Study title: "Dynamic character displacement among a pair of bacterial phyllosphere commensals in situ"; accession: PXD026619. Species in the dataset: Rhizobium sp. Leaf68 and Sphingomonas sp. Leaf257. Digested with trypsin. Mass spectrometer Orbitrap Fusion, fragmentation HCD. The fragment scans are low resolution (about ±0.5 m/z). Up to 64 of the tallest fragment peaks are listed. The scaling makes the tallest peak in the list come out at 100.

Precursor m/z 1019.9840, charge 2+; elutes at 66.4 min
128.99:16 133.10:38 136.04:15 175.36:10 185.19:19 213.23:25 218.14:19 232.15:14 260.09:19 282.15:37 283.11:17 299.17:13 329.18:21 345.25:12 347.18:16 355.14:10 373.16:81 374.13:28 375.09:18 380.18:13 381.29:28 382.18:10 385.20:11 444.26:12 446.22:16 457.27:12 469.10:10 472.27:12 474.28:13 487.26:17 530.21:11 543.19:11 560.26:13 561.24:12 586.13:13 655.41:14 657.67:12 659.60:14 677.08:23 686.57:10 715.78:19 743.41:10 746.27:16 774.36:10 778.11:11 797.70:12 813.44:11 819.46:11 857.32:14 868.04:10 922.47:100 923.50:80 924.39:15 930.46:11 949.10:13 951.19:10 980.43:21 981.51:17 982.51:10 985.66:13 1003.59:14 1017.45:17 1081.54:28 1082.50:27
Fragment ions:
- y2, 218.14
- y3, 347.18
- y4, 446.22
- y5, 561.24
- y10, 980.43
- y11, 1081.54
- b2, 213.23
- b3, 373.16
- b4, 472.27
- y3-H2O, 329.18
- b3-H2O, 355.14
- b7-H2O, 655.41
- a2, 185.19
- a3, 345.25
- a4, 444.26
- a9, 930.46
- b3 iso1, 374.13
Possible peptides: {"VLC(+57.02)VGGSWVTGGSM(+15.99)ADVEAK": 0.99}
Elemental formula: C86H139N23O30S2; Intensity explained: 29%; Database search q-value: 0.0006